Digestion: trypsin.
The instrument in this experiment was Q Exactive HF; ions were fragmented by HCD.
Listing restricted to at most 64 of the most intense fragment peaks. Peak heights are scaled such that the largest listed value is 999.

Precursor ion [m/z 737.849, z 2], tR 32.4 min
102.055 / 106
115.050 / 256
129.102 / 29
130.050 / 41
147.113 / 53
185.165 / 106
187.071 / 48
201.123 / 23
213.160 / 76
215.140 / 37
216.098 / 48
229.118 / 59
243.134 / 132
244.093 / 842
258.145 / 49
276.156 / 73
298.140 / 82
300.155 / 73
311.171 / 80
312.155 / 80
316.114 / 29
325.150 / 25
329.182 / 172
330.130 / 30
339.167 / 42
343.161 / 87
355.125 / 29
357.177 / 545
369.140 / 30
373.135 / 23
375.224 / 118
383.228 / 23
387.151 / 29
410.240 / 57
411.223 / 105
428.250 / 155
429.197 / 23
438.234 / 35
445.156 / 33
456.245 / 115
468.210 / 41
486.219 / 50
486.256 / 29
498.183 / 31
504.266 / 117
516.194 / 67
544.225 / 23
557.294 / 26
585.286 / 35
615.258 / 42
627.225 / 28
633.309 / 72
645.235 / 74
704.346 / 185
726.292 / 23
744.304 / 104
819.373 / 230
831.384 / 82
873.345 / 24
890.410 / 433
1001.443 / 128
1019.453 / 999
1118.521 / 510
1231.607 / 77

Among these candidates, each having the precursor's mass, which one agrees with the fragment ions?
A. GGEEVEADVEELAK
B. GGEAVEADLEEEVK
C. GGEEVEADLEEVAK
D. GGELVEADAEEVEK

Answer: D

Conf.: secure, 99%
Peak identities:
| m/z | ion |
|---|---|
| 147.11 | y1 |
| 276.16 | y2 |
| 375.22 | y3 |
| 504.27 | y4 |
| 633.31 | y5 |
| 704.35 | y6 |
| 819.37 | y7 |
| 890.41 | y8 |
| 1019.45 | y9 |
| 1118.52 | y10 |
| 1231.61 | y11 |
| 115.05 | b2 |
| 244.09 | b3 |
| 357.18 | b4 |
| 456.25 | b5 |
| 585.29 | b6 |
| 129.10 | y1-H2O |
| 258.15 | y2-H2O |
| 486.26 | y4-H2O |
| 1001.44 | y9-H2O |
| 339.17 | b4-H2O |
| 438.23 | b5-H2O |
| 216.10 | a3 |
| 329.18 | a4 |
| 428.25 | a5 |
| 557.29 | a6 |
| 185.17 | int. LV-CO |
| 187.07 | int. GE |
| 201.12 | int. VE-CO |
| 213.16 | int. LV |
| 215.14 | int. EL-CO |
| 229.12 | int. VE |
| 243.13 | int. EL |
| 300.16 | int. GEL |
| 316.11 | int. EAD |
| 330.13 | int. AEE |
| 387.15 | int. EADA |
| 429.20 | int. AEEV |
| 445.16 | int. DAEE |
| 102.06 | imm(E) |